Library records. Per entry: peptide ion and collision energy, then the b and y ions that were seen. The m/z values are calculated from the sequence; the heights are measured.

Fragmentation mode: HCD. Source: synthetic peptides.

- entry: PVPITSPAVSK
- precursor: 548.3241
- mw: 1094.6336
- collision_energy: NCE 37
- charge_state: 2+
#mass/charge;Relative [%];Ion
147.113;7;y1
197.128;31;b2
234.145;25;y2
294.181;9;b3
333.213;14;y3
404.250;4;y4
450.263;17;y9++
501.303;77;y5
588.335;26;y6
689.383;100;y7
802.467;28;y8
899.520;47;y9

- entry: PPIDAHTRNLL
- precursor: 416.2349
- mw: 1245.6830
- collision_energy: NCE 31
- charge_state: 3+
#mass/charge;Relative [%];Ion
132.102;17;y1
195.113;2;b2
245.186;2;y2
308.197;4;b3
316.164;7;b6++
377.222;21;y6++
412.741;22;y7++
423.224;43;b4
470.254;22;y8++
494.261;15;b5
501.759;26;b9++
515.330;13;y4
526.796;27;y9++
558.301;15;b10++
575.322;100;y10++
616.378;58;y5
753.437;27;y6
824.474;21;y7
939.501;60;y8
1052.585;9;y9

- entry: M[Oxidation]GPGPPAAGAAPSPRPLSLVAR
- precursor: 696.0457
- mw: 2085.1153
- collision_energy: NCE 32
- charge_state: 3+
#mass/charge;Relative [%];Ion
175.119;14;y1
205.064;12;b2
302.117;6;b3
359.138;15;b4
456.191;4;b5
504.819;1;y9++
596.862;8;y11++
624.281;2;b7
632.380;5;y12++
667.899;3;y13++
696.410;46;y14++
731.928;31;y15++
755.477;3;y7
767.447;21;y16++
815.973;100;y17++
864.499;86;y18++
893.010;44;y19++
941.536;23;y20++
970.047;11;y21++

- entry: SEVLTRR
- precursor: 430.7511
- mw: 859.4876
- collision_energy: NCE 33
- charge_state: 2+
#mass/charge;Relative [%];Ion
175.119;88;y1
217.082;100;b2
273.180;8;y4++
316.150;24;b3
322.714;64;y5++
331.220;3;y2
387.235;14;y6++
429.234;2;b4
432.268;15;y3
530.282;1;b5
545.352;23;y4
644.420;14;y5
686.383;11;b6

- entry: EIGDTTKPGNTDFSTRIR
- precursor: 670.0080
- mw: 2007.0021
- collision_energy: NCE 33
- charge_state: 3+
#mass/charge;Relative [%];Ion
175.119;9;y1
243.134;6;b2
288.203;2;y2
390.230;23;y6++
583.799;5;y10++
632.326;100;y11++
696.373;16;y12++
746.897;18;y13++
779.452;8;y6
797.421;25;y14++
842.425;1;b8
854.934;7;y15++
883.445;45;y16++
1229.564;1;b12
1263.644;4;y11

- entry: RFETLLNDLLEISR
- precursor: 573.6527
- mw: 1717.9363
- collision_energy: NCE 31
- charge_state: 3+
#mass/charge;Relative [%];Ion
175.119;7;y1
262.151;11;y2
309.184;4;y5++
324.179;2;b5++
365.727;1;y6++
375.235;30;y3
380.721;4;b6++
433.219;5;b3
437.743;3;b7++
495.256;18;b8++
504.278;82;y4
534.267;15;b4
551.798;2;b9++
617.362;100;y5
647.351;72;b5
730.446;19;y6
760.435;36;b6
845.473;18;y7
874.478;5;b7
959.516;19;y8
989.505;53;b8
1072.600;2;y9
1102.589;15;b9

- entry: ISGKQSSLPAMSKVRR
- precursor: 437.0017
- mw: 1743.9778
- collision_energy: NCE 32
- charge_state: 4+
#mass/charge;Relative [%];Ion
175.119;15;y1
201.123;5;b2
315.520;20;y8+++
323.211;2;y5++
344.685;2;b7++
388.732;9;y6++
424.250;20;y7++
430.288;1;y3
472.777;100;y8++
496.621;5;y13+++
514.298;2;b5
515.628;5;y14+++
529.319;5;y9++
544.638;23;y15+++
572.835;7;y10++
601.330;2;b6
616.351;25;y11++
680.380;24;y12++
688.362;8;b7